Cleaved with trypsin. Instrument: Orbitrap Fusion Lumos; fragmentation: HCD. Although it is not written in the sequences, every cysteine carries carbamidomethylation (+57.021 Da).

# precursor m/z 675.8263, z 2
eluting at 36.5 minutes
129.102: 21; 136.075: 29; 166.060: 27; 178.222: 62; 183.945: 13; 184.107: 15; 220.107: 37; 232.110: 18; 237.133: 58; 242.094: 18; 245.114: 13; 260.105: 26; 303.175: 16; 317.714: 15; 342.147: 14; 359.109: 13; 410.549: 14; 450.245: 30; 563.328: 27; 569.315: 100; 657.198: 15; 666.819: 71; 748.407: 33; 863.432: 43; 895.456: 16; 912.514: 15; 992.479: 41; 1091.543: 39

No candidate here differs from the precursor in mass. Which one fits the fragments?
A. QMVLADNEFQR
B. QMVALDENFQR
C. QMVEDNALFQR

Answer: C, QMVEDNALFQR. Totals of matched b and y ions: 5 for A, 5 for B and 8 for C.

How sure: secure
Assignments: 303.18 y2 | 450.25 y3 | 563.33 y4 | 748.41 y6 | 863.43 y7 | 992.48 y8 | 1091.54 y9 | 260.11 b2 | 242.09 b2-H2O | 342.15 b3-NH3 | 232.11 a2 | 666.82 precursor-H2O^2